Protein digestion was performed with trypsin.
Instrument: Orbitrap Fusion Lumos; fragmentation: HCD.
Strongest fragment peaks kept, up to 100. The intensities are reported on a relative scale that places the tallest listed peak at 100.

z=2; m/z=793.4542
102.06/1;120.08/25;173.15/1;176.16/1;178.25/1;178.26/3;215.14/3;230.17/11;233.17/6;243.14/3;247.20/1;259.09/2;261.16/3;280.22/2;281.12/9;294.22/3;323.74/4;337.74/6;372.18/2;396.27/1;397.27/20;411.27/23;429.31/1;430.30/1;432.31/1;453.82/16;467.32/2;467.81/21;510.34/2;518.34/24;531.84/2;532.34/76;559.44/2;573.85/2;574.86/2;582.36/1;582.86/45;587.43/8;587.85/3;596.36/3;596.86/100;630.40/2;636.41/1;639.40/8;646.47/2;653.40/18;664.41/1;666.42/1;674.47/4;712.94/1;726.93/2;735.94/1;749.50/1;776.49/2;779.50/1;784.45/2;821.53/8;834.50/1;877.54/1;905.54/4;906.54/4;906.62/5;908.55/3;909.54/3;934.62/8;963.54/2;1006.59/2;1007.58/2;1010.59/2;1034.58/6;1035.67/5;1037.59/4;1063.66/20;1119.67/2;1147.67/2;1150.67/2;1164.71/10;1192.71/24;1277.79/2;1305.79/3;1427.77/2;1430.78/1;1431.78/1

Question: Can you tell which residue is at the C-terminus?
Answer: Aspartate (D)

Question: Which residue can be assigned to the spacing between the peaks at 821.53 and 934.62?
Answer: The gap is 113.09, which matches leucine or isoleucine (L/I), residue mass 113.08.

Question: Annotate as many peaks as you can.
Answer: y_2 +FD 281.12; b_1 +[+229.1629]-K[+229.1629] 587.43; b_2 +S 674.47; b_3 +F 821.53; b_4 +L 934.62; b_4^2+ 467.81; b_5 +E 1063.66; b_5^2+ 532.34; b_6 +E 1192.71; b_6^2+ 596.86; b_7 +L 1305.79; b_7^2+ 653.40; b_8^2+ +F 726.93; b_6-H2O^2+ 587.85; a_1 559.44; a_2 646.47; a_4 906.62; a_5 1035.67; a_6 1164.71; a_7 1277.79; parent-H2O^2+ 784.45; internal LE-CO 215.14; internal FL-CO 233.17; internal LE 243.14; internal EE 259.09; internal FL 261.16; internal LEE 372.18; immonium E 102.06; immonium F 120.08; whole tag 230.17

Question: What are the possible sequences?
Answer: [+229.1629]-K[+229.1629]SFLEELFD
Confidence: 0.99

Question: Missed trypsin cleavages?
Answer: 1 (after K1).